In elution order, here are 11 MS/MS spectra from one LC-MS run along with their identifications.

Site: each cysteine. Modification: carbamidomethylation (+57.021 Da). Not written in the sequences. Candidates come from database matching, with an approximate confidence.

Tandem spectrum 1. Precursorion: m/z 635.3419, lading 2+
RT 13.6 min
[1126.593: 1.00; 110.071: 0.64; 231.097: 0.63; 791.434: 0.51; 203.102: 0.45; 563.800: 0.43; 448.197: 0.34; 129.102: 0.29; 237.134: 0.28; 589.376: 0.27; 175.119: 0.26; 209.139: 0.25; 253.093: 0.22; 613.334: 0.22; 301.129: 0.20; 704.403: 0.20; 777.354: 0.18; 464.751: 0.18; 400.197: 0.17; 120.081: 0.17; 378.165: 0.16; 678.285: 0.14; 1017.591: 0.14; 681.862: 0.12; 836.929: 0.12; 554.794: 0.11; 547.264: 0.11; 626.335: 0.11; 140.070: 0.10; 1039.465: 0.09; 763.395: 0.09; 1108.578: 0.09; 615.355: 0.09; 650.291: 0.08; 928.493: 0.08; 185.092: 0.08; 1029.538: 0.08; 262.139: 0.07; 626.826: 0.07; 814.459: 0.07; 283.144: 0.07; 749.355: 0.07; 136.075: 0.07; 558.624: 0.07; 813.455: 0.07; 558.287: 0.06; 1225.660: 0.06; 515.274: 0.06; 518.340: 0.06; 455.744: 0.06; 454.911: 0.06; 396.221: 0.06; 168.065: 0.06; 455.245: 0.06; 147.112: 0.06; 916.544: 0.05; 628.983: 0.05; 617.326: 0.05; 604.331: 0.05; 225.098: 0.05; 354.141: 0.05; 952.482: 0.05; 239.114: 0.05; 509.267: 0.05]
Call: DHTQVVSLKDK
Reliability: 0.90
Annotated peaks: 110.071 -> H immonium, 129.102 -> y1-H2O, 253.093 -> b2, 1017.591 -> y9, 626.335 -> precursor-H2O^2+, 262.139 -> y2, 626.826 -> precursor-NH3^2+, 749.355 -> b7-H2O, 147.112 -> y1, 916.544 -> y8, 225.098 -> a2, 354.141 -> b3

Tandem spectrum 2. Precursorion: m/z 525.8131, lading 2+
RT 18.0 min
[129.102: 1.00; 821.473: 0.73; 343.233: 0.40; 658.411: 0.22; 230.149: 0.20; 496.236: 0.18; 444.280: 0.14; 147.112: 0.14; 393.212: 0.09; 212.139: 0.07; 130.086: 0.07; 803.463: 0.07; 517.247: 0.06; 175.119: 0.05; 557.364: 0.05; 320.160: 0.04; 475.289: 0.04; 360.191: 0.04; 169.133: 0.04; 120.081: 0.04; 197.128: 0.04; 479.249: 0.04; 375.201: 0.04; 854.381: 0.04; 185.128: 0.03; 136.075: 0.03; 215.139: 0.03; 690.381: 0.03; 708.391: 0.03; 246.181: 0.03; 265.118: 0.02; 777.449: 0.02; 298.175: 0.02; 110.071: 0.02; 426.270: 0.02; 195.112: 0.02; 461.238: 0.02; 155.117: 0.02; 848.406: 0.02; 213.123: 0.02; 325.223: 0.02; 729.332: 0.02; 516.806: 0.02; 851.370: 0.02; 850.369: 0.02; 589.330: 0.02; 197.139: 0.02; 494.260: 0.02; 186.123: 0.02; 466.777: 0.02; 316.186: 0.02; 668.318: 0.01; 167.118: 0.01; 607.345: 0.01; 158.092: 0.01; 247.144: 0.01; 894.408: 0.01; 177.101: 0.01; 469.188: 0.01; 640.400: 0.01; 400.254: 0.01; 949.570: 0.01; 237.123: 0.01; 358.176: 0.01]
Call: TKYTITPVK
Reliability: 0.99
Annotated peaks: 129.102 -> y1-H2O, 821.473 -> y7, 343.233 -> y3, 658.411 -> y6, 230.149 -> b2, 444.280 -> y4, 147.112 -> y1, 393.212 -> b3, 212.139 -> b2-H2O, 130.086 -> y1-NH3, 803.463 -> y7-H2O, 557.364 -> y5, 475.289 -> y8^2+, 169.133 -> internal PV-CO, 197.128 -> internal PV, 479.249 -> internal YTIT, 375.201 -> b3-H2O, 136.075 -> Y immonium, 215.139 -> internal TI, 690.381 -> b6-H2O, 708.391 -> b6, 246.181 -> y2, 265.118 -> internal YT, 298.175 -> internal TPV, 426.270 -> y4-H2O, 213.123 -> b2-NH3, 325.223 -> y3-H2O, 516.806 -> precursor-H2O^2+, 589.330 -> b5-H2O, 494.260 -> b4, 466.777 -> y8-NH3^2+, 316.186 -> internal TIT, 607.345 -> b5, 640.400 -> y6-H2O, 949.570 -> y8, 237.123 -> internal YT-CO

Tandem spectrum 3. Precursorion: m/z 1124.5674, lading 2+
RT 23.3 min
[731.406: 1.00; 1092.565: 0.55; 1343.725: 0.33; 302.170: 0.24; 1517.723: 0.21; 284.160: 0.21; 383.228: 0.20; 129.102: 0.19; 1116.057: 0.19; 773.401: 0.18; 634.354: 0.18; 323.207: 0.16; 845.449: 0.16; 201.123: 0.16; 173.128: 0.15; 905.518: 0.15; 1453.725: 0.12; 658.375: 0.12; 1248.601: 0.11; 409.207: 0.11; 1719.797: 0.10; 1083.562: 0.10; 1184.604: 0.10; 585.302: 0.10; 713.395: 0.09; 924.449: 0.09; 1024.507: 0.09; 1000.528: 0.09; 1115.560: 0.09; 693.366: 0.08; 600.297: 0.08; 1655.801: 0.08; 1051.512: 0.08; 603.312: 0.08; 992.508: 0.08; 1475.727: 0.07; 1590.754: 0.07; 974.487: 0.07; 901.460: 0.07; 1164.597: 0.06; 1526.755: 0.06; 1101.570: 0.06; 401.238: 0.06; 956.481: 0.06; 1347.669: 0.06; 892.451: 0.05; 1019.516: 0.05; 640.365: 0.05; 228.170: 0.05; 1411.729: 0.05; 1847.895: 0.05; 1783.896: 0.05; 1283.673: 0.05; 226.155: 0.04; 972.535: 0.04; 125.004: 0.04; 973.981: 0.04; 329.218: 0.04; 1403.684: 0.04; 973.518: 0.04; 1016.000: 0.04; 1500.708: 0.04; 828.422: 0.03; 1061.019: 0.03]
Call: TVTVKEDQVM(ox)QQNPPKFDK
Reliability: 0.99
Annotated peaks: 731.406 -> y6, 1092.565 -> precursor-CH4SO^2+, 302.170 -> b3, 1517.723 -> b13, 284.160 -> b3-H2O, 383.228 -> b4-H2O, 129.102 -> y1-H2O, 1116.057 -> precursor-NH3^2+, 773.401 -> b7, 634.354 -> y5, 323.207 -> internal PPK, 845.449 -> y7, 201.123 -> b2, 173.128 -> a2, 1453.725 -> b13-CH4SO, 658.375 -> b6, 1248.601 -> y10, 409.207 -> y3, 1719.797 -> y14, 1083.562 -> y9-H2O, 1184.604 -> y10-CH4SO, 585.302 -> internal PPKFD, 713.395 -> y6-H2O, 924.449 -> y15^2+, 1024.507 -> y17^2+, 1000.528 -> b9, 1115.560 -> precursor-H2O^2+, 1655.801 -> y14-CH4SO, 1051.512 -> b18^2+, 992.508 -> y17-CH4SO^2+, 1475.727 -> y12, 1590.754 -> y13, 974.487 -> y16^2+ isotope, 901.460 -> b8, 1526.755 -> y13-CH4SO, 1101.570 -> y9, 401.238 -> b4, 956.481 -> y8-NH3, 1347.669 -> y11, 892.451 -> y15-CH4SO^2+, 640.365 -> b6-H2O, 228.170 -> internal VK, 1411.729 -> y12-CH4SO, 1847.895 -> y15, 1783.896 -> y15-CH4SO, 1283.673 -> y11-CH4SO, 226.155 -> internal PK, 972.535 -> a9, 973.981 -> y16^2+, 329.218 -> internal TVK, 1403.684 -> b12, 1016.000 -> y17-NH3^2+, 1500.708 -> b13-NH3, 828.422 -> y7-NH3

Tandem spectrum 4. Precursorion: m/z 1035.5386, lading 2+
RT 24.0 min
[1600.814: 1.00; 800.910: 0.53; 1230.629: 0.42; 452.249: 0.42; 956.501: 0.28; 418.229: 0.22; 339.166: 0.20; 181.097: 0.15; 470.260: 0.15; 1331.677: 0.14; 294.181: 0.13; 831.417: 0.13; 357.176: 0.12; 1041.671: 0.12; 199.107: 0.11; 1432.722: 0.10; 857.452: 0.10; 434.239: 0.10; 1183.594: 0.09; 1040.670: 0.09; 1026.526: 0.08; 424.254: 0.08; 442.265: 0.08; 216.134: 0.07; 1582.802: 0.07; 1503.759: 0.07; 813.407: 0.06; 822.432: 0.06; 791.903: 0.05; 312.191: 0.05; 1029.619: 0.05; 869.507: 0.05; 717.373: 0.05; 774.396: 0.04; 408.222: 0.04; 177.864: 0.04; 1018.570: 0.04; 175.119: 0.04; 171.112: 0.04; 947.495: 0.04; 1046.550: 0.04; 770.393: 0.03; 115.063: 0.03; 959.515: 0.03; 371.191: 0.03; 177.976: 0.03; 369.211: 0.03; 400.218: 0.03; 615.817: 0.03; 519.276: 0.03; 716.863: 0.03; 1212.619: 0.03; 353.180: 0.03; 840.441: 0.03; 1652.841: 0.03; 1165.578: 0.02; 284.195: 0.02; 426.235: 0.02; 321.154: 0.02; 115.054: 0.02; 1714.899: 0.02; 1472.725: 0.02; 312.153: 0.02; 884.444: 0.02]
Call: GTPTLPATTPSSKGGPTTPSSK
Reliability: 0.99
Annotated peaks: 1600.814 -> y17, 800.910 -> y17^2+, 1230.629 -> y13, 452.249 -> b5-H2O, 956.501 -> y20^2+, 418.229 -> y4, 339.166 -> b4-H2O, 181.097 -> internal TP-H2O, 470.260 -> b5, 1331.677 -> y14, 294.181 -> internal PTL-H2O, 831.417 -> y9, 357.176 -> b4, 199.107 -> internal TP, 1432.722 -> y15, 857.452 -> y18^2+, 1026.526 -> precursor-H2O^2+, 442.265 -> a5, 216.134 -> y2-H2O, 1582.802 -> y17-H2O, 1503.759 -> y16, 813.407 -> y9-H2O, 822.432 -> b9-H2O, 791.903 -> y17-H2O^2+, 312.191 -> internal PTL, 717.373 -> y7, 774.396 -> y8, 171.112 -> internal TP-CO, 947.495 -> y20-H2O^2+, 1046.550 -> y11, 959.515 -> y10, 371.191 -> internal PATT, 400.218 -> y4-H2O, 615.817 -> y13^2+, 519.276 -> y5, 716.863 -> y15^2+, 1212.619 -> y13-H2O, 840.441 -> b9, 1652.841 -> b18

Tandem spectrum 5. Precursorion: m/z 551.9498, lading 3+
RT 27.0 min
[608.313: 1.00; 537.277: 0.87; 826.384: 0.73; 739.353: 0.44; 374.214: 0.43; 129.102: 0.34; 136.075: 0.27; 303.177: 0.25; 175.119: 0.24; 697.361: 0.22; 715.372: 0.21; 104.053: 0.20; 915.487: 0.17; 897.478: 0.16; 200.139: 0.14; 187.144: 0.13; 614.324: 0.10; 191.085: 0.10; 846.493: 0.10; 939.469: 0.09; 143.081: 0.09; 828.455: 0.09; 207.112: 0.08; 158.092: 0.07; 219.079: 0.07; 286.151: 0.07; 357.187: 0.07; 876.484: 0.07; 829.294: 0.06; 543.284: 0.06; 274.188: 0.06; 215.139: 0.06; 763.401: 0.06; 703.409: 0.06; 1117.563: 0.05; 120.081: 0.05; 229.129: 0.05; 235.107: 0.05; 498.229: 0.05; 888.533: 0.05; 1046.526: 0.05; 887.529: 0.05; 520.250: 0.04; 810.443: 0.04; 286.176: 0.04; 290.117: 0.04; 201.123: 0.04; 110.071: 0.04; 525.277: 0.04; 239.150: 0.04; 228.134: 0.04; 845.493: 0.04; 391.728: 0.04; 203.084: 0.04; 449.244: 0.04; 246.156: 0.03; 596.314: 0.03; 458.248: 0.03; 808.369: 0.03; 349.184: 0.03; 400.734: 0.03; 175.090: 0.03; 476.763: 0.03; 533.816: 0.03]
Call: AKAGAGSATLSMAYAGAR
Reliability: 0.95
Annotated peaks: 608.313 -> y6, 537.277 -> y5, 826.384 -> y8, 739.353 -> y7, 374.214 -> y4, 136.075 -> Y immonium, 303.177 -> y3, 175.119 -> y1, 697.361 -> b9-H2O, 715.372 -> b9, 104.053 -> M immonium, 915.487 -> b11, 897.478 -> b11-H2O, 200.139 -> b2, 187.144 -> internal TL-CO, 614.324 -> b8, 191.085 -> internal SM-CO, 939.469 -> y9, 828.455 -> b10, 207.112 -> internal AY-CO, 158.092 -> y1-NH3, 219.079 -> internal SM, 286.151 -> y3-NH3, 357.187 -> y4-NH3, 543.284 -> b7, 215.139 -> internal TL, 1117.563 -> b13, 229.129 -> y2-NH3, 235.107 -> internal AY, 1046.526 -> b12, 520.250 -> y5-NH3, 810.443 -> b10-H2O, 286.176 -> internal ATL, 290.117 -> internal SMA, 201.123 -> internal LS, 525.277 -> b7-H2O, 203.084 -> internal MA, 449.244 -> b11-H2O^2+, 246.156 -> y2, 596.314 -> b8-H2O, 458.248 -> b11^2+, 808.369 -> y8-H2O, 349.184 -> b9-H2O^2+, 175.090 -> internal MA-CO

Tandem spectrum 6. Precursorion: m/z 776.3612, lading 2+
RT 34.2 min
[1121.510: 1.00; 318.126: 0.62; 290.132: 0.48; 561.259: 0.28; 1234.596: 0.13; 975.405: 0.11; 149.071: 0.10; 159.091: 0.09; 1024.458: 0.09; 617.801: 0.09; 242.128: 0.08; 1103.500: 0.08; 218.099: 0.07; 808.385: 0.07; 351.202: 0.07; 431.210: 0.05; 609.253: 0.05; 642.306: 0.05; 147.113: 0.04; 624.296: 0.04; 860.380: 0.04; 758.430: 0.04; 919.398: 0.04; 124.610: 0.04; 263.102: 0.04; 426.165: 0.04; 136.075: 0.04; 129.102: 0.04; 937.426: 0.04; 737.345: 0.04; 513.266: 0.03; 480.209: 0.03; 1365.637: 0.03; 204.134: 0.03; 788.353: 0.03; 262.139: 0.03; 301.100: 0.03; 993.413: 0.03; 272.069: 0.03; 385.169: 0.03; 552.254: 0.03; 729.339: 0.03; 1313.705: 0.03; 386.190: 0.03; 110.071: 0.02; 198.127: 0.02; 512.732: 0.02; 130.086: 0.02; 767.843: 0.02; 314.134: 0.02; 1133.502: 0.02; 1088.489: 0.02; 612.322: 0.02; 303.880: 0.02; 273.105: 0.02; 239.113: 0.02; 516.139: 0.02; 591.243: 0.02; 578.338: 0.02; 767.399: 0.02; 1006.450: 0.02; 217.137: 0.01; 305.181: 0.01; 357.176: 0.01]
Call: WMIPSEAKESMDK
Reliability: 0.99
Annotated peaks: 1121.510 -> y10, 318.126 -> b2, 290.132 -> a2, 561.259 -> y10^2+, 1234.596 -> y11, 159.091 -> W immonium, 1024.458 -> y9, 617.801 -> y11^2+, 1103.500 -> y10-H2O, 808.385 -> y7, 431.210 -> b3, 609.253 -> y5, 642.306 -> internal PSEAKE, 147.113 -> y1, 129.102 -> y1-H2O, 937.426 -> y8, 737.345 -> y6, 513.266 -> internal PSEAK, 480.209 -> y4, 1365.637 -> y12, 262.139 -> y2, 385.169 -> internal PSEA, 552.254 -> y10-H2O^2+, 512.732 -> y9^2+, 130.086 -> y1-NH3, 767.843 -> precursor-NH3^2+, 314.134 -> internal PSE, 591.243 -> y5-H2O, 1006.450 -> y9-H2O

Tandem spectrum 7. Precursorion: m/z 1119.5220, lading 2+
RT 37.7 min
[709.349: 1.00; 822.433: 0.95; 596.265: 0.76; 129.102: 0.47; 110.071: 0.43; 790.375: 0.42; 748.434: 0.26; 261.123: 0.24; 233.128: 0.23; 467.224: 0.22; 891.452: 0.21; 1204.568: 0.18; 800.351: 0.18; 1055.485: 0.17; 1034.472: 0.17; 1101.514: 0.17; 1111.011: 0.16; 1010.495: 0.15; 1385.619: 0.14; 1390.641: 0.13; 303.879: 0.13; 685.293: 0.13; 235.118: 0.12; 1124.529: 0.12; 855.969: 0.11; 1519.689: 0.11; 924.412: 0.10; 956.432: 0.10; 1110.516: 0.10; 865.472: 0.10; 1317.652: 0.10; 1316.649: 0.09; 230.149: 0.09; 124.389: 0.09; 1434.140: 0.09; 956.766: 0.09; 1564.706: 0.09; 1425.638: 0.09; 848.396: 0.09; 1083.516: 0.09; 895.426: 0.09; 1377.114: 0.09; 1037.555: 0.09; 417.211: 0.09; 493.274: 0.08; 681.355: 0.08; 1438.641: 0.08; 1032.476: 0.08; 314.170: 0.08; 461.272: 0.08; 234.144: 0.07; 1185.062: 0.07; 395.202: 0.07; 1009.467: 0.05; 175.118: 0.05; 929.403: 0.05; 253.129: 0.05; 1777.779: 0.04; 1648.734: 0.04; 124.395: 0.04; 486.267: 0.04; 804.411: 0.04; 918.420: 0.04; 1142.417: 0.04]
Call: TIRDNFGGGNTAWEEENLSK
Reliability: 0.90
Annotated peaks: 129.102 -> y1-H2O, 1204.568 -> b12, 1034.472 -> y8, 1111.011 -> precursor-NH3^2+, 1390.641 -> b13, 1519.689 -> b14, 1110.516 -> precursor-H2O^2+, 848.396 -> y7, 1032.476 -> b10, 461.272 -> y4, 234.144 -> y2, 1777.779 -> b16, 1648.734 -> b15, 486.267 -> b4, 804.411 -> b7

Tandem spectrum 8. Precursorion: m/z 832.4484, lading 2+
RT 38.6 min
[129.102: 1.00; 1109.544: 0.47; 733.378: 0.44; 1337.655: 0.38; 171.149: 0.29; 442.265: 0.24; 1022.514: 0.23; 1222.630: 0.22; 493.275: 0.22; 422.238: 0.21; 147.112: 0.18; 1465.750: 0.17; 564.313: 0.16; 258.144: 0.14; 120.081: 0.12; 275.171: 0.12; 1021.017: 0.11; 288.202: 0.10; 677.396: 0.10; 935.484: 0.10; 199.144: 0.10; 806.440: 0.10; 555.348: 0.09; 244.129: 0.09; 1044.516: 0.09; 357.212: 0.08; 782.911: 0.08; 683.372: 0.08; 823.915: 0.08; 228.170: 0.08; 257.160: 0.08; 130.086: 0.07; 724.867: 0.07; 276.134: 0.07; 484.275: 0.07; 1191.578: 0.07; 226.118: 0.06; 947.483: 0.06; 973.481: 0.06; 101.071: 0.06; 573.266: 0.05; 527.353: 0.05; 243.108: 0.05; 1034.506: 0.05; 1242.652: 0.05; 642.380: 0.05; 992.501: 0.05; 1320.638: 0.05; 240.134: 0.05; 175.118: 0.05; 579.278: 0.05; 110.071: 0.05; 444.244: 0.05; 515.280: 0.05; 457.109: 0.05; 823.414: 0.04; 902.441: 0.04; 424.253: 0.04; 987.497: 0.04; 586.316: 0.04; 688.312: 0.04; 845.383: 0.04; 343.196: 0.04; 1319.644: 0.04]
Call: VVKDLSSEELAAFQK
Reliability: 0.99
Annotated peaks: 129.102 -> y1-H2O, 1109.544 -> y10, 733.378 -> y13^2+, 1337.655 -> y12, 171.149 -> a2, 442.265 -> b4, 1022.514 -> y9, 1222.630 -> y11, 493.275 -> y4, 422.238 -> y3, 147.112 -> y1, 1465.750 -> y13, 564.313 -> y5, 258.144 -> y2-NH3, 120.081 -> F immonium, 275.171 -> y2, 677.396 -> y6, 935.484 -> y8, 199.144 -> b2, 806.440 -> y7, 555.348 -> b5, 244.129 -> internal KD, 357.212 -> internal KDL, 782.911 -> y14^2+, 228.170 -> internal VK, 257.160 -> y2-H2O, 130.086 -> y1-NH3, 724.867 -> y13-NH3^2+, 276.134 -> internal FQ, 101.071 -> Q immonium, 527.353 -> a5, 1242.652 -> b12, 642.380 -> b6, 1320.638 -> y12-NH3, 444.244 -> internal KDLS, 424.253 -> b4-H2O, 987.497 -> b9, 586.316 -> b11^2+, 343.196 -> internal VKD, 1319.644 -> y12-H2O

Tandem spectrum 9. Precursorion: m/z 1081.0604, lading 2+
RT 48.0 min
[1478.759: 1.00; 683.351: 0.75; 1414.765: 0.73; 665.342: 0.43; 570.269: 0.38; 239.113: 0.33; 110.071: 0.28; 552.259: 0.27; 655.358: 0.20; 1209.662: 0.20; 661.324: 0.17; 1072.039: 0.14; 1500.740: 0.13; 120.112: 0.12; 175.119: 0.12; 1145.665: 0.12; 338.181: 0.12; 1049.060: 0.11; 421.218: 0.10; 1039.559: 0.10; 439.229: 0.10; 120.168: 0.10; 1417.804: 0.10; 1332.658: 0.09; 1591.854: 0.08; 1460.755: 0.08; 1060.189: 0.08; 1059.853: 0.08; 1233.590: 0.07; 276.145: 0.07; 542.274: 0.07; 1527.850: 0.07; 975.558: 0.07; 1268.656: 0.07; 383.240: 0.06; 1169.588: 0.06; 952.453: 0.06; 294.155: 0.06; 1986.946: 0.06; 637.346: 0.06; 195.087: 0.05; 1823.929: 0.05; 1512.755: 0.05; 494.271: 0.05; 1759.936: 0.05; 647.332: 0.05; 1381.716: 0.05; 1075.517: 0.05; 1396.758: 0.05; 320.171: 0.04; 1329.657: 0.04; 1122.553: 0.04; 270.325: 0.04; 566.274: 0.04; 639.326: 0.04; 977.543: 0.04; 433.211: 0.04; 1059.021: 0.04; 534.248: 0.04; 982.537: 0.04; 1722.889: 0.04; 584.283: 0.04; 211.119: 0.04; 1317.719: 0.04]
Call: HTVTMIPGDGIGPELM(ox)LHVK
Reliability: 0.99
Annotated peaks: 1478.759 -> y14, 683.351 -> b6, 1414.765 -> y14-CH4SO, 665.342 -> b6-H2O, 570.269 -> b5, 239.113 -> b2, 110.071 -> H immonium, 552.259 -> b5-H2O, 655.358 -> a6, 1209.662 -> y11, 1500.740 -> b15-H2O, 1145.665 -> y11-CH4SO, 338.181 -> b3, 1049.060 -> precursor-CH4SO^2+, 421.218 -> b4-H2O, 1039.559 -> y9, 439.229 -> b4, 1591.854 -> y15, 1460.755 -> y14-H2O, 542.274 -> a5, 1527.850 -> y15-CH4SO, 975.558 -> y9-CH4SO, 383.240 -> y3, 952.453 -> b9, 1823.929 -> y17, 1759.936 -> y17-CH4SO, 1381.716 -> y13, 320.171 -> b3-H2O, 1122.553 -> b11, 433.211 -> internal TVTM, 982.537 -> y8, 1722.889 -> y16, 211.119 -> a2, 1317.719 -> y13-CH4SO

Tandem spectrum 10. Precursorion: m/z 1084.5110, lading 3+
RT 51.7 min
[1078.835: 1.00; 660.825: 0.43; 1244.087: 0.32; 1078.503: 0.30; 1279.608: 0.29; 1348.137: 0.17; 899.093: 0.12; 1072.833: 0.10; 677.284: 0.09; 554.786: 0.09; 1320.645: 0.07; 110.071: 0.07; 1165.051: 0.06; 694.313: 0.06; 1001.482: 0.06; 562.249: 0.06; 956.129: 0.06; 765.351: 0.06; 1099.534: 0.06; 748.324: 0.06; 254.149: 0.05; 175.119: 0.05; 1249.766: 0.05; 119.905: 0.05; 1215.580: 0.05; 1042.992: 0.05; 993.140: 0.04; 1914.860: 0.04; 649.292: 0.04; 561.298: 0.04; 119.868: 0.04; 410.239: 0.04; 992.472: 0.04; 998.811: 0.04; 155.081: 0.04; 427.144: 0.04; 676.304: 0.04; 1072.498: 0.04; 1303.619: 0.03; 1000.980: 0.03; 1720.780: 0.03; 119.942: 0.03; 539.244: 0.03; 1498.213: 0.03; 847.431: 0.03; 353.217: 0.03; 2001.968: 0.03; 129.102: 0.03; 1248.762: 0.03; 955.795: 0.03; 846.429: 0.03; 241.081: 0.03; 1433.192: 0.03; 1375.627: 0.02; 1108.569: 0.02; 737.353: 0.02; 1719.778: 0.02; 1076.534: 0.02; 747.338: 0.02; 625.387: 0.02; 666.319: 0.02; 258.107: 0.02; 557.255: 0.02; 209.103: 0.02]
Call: QEEGLHAGTMLTTFTAQDPDRYMQQNIR
Reliability: 0.90
Annotated peaks: 1078.835 -> precursor-NH3^3+, 660.825 -> y10^2+, 1244.087 -> y21^2+, 1078.503 -> precursor-H2O^3+, 1279.608 -> y22^2+, 1348.137 -> y23^2+, 677.284 -> b6-NH3, 554.786 -> y8^2+, 1320.645 -> y10, 110.071 -> H immonium, 1165.051 -> y19^2+, 694.313 -> b6, 956.129 -> y25^3+ isotope, 765.351 -> b7, 1099.534 -> y18^2+, 748.324 -> b7-NH3, 175.119 -> y1, 1215.580 -> y20^2+, 1042.992 -> y17^2+, 1914.860 -> b18-NH3, 992.472 -> y16^2+, 998.811 -> y26^3+, 427.144 -> b4-NH3, 676.304 -> b6-H2O, 1303.619 -> y10-NH3, 539.244 -> b5-H2O, 955.795 -> y25^3+, 241.081 -> b2-NH3, 1433.192 -> y25^2+, 1108.569 -> y8, 737.353 -> a7, 747.338 -> b7-H2O, 666.319 -> a6, 258.107 -> b2, 557.255 -> b5, 209.103 -> internal HA

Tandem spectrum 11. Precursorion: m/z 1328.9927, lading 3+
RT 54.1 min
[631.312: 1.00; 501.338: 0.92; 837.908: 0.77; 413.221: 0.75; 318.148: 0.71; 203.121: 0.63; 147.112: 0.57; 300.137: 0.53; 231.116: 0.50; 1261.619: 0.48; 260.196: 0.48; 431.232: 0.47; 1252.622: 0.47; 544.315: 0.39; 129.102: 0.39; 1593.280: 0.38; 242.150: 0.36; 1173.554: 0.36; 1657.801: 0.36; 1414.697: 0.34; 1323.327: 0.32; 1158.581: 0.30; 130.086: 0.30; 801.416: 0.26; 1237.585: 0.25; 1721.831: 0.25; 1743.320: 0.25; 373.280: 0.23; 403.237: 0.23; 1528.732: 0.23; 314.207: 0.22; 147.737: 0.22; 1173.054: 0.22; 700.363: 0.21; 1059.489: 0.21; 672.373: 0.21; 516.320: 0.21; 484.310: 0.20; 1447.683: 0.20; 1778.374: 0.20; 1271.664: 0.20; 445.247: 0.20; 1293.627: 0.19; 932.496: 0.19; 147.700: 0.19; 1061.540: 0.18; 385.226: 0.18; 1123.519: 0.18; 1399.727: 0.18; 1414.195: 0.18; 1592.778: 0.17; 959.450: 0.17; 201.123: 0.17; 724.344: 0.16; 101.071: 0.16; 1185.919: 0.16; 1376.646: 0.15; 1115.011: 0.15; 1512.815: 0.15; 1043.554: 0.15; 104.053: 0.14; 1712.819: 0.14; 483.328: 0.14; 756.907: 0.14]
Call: MVSLLQEKNDLQLQVQAEQDNLADAEERCDQLIK
Reliability: 0.99
Annotated peaks: 631.312 -> y10^2+, 501.338 -> y4, 837.908 -> y14^2+, 413.221 -> b4-H2O, 318.148 -> b3, 203.121 -> a2, 147.112 -> y1, 300.137 -> b3-H2O, 231.116 -> b2, 1261.619 -> y10, 260.196 -> y2, 431.232 -> b4, 544.315 -> b5, 129.102 -> y1-H2O, 1593.280 -> y27^2+ isotope, 242.150 -> internal LQ, 1173.554 -> y9-NH3, 1414.697 -> y24^2+ isotope, 1323.327 -> precursor-NH3^3+, 1158.581 -> b10, 130.086 -> y1-NH3, 801.416 -> b7, 373.280 -> y3, 403.237 -> a4, 1528.732 -> y26^2+, 314.207 -> internal SLL, 1173.054 -> y20^2+, 700.363 -> b12^2+, 1059.489 -> y18^2+, 672.373 -> b6, 516.320 -> a5, 484.310 -> y4-NH3, 1447.683 -> y12, 1271.664 -> b11, 1293.627 -> y22^2+, 932.496 -> y7, 1061.540 -> y8, 1123.519 -> y19^2+, 1399.727 -> b12, 1414.195 -> y24^2+, 1592.778 -> y27^2+, 959.450 -> y16^2+, 201.123 -> internal SL, 724.344 -> y12^2+, 101.071 -> Q immonium, 1376.646 -> y11, 1115.011 -> y19-NH3^2+, 1512.815 -> b13, 1043.554 -> b9, 104.053 -> M immonium, 1712.819 -> y29-NH3^2+, 483.328 -> y4-H2O, 756.907 -> b13^2+

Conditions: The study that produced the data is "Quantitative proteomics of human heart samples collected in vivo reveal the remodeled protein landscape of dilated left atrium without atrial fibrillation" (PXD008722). Sample species: Homo sapiens. Sample details: material: right atrium biopsy; clinical group: mitral valve regurgitation; fraction: 12. Enzyme: trypsin. The fragmentation method was HCD, and the measurements were made on Q Exactive.